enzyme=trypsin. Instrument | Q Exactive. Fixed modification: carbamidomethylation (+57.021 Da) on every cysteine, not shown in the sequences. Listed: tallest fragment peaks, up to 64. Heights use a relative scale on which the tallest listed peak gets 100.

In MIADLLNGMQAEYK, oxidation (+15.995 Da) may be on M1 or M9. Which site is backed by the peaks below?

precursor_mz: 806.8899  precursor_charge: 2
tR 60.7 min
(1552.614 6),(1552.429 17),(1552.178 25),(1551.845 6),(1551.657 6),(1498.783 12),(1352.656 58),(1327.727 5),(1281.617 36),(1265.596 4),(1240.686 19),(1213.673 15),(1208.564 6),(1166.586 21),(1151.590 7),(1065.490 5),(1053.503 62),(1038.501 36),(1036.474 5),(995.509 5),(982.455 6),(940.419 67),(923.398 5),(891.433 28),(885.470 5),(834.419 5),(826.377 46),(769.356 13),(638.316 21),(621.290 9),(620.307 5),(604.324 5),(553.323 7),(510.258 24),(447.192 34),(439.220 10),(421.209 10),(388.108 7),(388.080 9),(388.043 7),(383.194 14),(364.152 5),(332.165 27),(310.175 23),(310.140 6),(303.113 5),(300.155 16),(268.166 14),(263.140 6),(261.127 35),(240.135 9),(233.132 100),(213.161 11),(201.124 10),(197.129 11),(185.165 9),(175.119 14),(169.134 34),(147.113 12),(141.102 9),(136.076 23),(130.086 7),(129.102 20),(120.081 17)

Answer: M1 (M(ox)IADLLNGMQAEYK). Take y8 at 940.419, y9 at 1053.503 and y12 at 1352.656: this evidence fits M1 and not M9.

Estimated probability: 0.99
Labelled peaks: {"147.113": "y1", "310.175": "y2", "439.220": "y3", "510.258": "y4", "638.316": "y5", "769.356": "y6", "826.377": "y7", "940.419": "y8", "1053.503": "y9", "1166.586": "y10", "1281.617": "y11", "1352.656": "y12", "261.127": "b2", "332.165": "b3", "447.192": "b4", "129.102": "y1-H2O", "130.086": "y1-NH3", "421.209": "y3-H2O", "620.307": "y5-H2O", "621.290": "y5-NH3", "923.398": "y8-NH3", "1036.474": "y9-NH3", "197.129": "b2-CH4SO", "268.166": "b3-CH4SO", "383.194": "b4-CH4SO", "233.132": "a2", "300.155": "int IAD", "303.113": "int NGM", "364.152": "int AEY", "136.076": "imm(Y)"}